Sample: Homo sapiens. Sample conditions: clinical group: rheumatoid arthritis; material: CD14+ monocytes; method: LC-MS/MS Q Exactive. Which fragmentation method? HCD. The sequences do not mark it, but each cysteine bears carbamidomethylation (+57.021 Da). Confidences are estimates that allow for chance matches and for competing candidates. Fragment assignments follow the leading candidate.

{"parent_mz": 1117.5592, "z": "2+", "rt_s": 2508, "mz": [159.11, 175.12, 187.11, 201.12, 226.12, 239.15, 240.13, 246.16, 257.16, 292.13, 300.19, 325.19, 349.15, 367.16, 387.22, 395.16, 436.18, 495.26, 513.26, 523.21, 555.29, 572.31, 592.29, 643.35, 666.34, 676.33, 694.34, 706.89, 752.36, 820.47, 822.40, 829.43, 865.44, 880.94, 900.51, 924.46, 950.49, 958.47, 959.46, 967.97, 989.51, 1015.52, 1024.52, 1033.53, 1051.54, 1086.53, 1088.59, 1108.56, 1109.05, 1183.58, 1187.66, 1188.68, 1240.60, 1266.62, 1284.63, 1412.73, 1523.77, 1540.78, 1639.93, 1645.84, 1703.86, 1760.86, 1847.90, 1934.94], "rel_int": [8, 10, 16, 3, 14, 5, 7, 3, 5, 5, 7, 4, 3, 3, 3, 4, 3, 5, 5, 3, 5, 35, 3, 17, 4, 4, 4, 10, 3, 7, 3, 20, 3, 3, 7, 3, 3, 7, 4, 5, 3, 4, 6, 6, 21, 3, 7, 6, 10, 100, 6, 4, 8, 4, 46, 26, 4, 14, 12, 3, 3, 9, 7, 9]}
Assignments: y(1) at 175.12, y(2) at 246.16, y(5) at 572.31, y(6) at 643.35, y(7) at 829.43, y(8) at 958.47, y(9) at 1086.53, y(10) at 1183.58, y(10)(2+) at 592.29, y(11) at 1284.63, y(12) at 1412.73, y(13) at 1540.78, y(14) at 1703.86, y(15) at 1760.86, y(15)(2+) at 880.94, y(16) at 1847.90, y(16)(2+) at 924.46, y(17) at 1934.94, y(17)(2+) at 967.97, y(18)(2+) at 1024.52, b(2) at 187.11, b(3) at 300.19, b(4) at 387.22, b(7) at 694.34, b(8) at 822.40, b(9) at 950.49, b(10) at 1051.54, y(5)-NH3 at 555.29, y(11)-H2O at 1266.62, y(13)-NH3 at 1523.77, y(17)-NH3(2+) at 959.46, b(6)-H2O at 513.26, b(7)-H2O at 676.33, b(10)-H2O at 1033.53, a(2) at 159.11, a(7) at 666.34, precursor-H2O(2+) at 1108.56, precursor-NH3(2+) at 1109.05, internal LS at 201.12, internal PQ at 226.12, internal QK at 257.16, internal YQ at 292.13, internal GYQ at 349.15, internal SSGY at 395.16, internal SGYQ at 436.18
ID: SVLSSGYQKTPQEWAPQTAR (firm, 99%)
PTMs: none; Molecular formula: C98H152N28O32; Calculated monoisotopic mass: 2233.1127 Da; Bonds covered: 16 of 19; Source protein: Torsin-1A-interacting protein 1 (TOR1AIP1, Q5JTV8); Residues: 277-296; Organism: Homo sapiens; Measured neutral mass: 2233.104 Da